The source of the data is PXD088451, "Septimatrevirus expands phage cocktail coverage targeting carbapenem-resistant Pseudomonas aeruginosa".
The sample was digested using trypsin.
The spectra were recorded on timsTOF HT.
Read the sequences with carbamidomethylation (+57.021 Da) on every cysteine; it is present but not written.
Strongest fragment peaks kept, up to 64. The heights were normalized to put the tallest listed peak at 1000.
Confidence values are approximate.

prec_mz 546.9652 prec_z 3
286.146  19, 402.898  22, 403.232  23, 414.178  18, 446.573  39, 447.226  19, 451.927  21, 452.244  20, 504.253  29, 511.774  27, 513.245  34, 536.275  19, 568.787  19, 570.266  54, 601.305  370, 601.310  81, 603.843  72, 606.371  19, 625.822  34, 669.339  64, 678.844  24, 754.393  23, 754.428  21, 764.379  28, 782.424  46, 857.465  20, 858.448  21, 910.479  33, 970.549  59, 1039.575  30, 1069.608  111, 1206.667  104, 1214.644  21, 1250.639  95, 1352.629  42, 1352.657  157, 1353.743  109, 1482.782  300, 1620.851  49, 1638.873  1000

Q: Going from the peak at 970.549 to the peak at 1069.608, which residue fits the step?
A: The difference is 99.059, which corresponds to valine (V), residue mass 99.068.

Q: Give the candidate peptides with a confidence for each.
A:
#1 GVEFHVLQKPGSQGR	99%

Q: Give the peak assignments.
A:
414.178  int EFH
447.226  y4
504.253  y5
513.245  int VEFH
570.266  b5
601.305  y6
603.843  y11++
669.339  b6
754.428  a7
782.424  b7
857.465  y8
910.479  b8
970.549  y9
1069.608  y10
1206.667  y11
1353.743  y12
1482.782  y13
1638.873  precursor